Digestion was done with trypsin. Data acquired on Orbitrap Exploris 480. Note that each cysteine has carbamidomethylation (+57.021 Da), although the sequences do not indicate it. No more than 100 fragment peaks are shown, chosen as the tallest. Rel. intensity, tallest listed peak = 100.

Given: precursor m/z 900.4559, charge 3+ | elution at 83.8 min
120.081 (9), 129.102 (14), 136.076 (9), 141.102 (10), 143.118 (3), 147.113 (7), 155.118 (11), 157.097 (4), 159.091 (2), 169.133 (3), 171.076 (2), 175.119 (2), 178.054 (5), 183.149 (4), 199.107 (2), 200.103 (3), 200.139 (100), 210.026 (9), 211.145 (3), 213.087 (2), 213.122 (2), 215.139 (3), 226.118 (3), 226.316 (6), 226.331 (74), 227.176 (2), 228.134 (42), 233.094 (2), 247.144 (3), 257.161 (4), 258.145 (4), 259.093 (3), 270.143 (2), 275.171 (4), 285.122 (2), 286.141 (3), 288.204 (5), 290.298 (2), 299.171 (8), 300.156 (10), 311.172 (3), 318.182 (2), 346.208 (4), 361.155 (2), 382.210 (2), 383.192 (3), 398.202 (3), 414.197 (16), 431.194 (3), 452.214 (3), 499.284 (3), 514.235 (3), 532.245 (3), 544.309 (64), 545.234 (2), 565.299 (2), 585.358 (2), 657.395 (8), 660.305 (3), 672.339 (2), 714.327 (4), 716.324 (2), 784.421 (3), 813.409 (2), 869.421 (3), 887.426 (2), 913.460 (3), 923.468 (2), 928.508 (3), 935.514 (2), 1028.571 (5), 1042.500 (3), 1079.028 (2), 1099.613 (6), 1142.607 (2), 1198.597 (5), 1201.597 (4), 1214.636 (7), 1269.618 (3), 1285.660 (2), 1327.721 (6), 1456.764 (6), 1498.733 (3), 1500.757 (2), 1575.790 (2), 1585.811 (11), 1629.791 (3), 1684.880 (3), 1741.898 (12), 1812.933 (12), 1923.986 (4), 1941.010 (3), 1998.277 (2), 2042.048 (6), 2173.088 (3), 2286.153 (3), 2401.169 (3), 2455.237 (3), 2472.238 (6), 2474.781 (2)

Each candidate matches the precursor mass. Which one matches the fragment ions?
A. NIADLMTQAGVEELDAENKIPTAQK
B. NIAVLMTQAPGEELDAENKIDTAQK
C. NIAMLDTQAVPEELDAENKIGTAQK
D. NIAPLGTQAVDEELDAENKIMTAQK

Candidate A.

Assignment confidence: 0.99
Peak labels: 147.11 y1 | 275.17 y2 | 346.21 y3 | 544.31 y5 | 657.40 y6 | 1028.57 y9 | 1099.61 y10 | 1214.64 y11 | 1327.72 y12 | 1456.76 y13 | 1585.81 y14 | 1684.88 y15 | 1741.90 y16 | 1812.93 y17 | 1941.01 y18 | 2042.05 y19 | 2173.09 y20 | 2286.15 y21 | 2401.17 y22 | 2472.24 y23 | 228.13 b2 | 299.17 b3 | 414.20 b4 | 887.43 b8 | 129.10 y1-H2O | 257.16 y2-H2O | 258.15 y2-NH3 | 1923.99 y18-NH3 | 869.42 b8-H2O | 200.14 a2 | 157.10 internal GV | 183.15 internal IP-CO | 199.11 internal PT | 200.10 internal QA | 211.15 internal IP | 233.09 internal MT | 259.09 internal EE | 270.14 internal PTA | 286.14 internal GVE | 300.16 internal IAD | 361.16 internal MTQ | 398.20 internal PTAQ | 431.19 internal ADLM